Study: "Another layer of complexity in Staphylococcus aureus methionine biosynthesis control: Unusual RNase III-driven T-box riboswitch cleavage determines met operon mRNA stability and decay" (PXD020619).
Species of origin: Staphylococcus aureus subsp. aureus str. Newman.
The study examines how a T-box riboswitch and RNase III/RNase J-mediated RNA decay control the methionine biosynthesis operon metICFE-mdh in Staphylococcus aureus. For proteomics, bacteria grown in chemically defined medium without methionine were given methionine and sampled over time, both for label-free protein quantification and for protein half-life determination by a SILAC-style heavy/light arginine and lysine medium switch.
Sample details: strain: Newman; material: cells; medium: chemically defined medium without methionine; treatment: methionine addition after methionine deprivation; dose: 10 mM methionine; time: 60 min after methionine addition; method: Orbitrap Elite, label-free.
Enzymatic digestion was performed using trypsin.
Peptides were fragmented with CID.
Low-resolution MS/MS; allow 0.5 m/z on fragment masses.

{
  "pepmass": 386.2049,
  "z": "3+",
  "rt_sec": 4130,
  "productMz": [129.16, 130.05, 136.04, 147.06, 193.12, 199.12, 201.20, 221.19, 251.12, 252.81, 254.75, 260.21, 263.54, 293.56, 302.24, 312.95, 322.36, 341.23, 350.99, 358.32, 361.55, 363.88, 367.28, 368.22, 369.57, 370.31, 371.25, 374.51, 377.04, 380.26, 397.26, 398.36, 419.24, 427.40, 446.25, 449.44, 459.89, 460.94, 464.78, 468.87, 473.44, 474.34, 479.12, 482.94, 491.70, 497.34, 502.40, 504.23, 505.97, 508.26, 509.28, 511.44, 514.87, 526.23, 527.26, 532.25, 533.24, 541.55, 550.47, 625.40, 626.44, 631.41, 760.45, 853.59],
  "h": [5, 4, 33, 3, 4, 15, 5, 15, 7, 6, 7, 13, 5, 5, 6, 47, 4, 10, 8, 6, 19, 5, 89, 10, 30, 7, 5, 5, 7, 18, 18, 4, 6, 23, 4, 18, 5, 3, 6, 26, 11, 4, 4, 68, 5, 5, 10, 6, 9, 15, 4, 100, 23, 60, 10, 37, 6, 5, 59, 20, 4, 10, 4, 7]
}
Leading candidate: GYT[Dehydrated]DIVEHLK [70%]; GYTD[Dehydrated]IVEHLK [15%]
The doubt is over which residue is modified.
Neutral mass: 1155.593 Da
Ions assigned (best match): 147.06 y1, 260.21 y2, 397.26 y3, 199.12 y3^2, 526.23 y4, 625.40 y5, 369.57 y6^2, 853.59 y7, 427.40 y7^2, 468.87 y8^2, 550.47 y9^2, 367.28 y9^3, 221.19 b2, 419.24 b4, 532.25 b5, 631.41 b6, 760.45 b7, 449.44 b8^2, 505.97 b9^2, 129.16 y1-H2O, 508.26 y4-H2O, 193.12 a2, 312.95 y8^3 or y5^2, 136.04 Imm-Y, 398.36 y3 isotope, 527.26 y4 isotope, 533.24 b5 isotope, 626.44 y5 isotope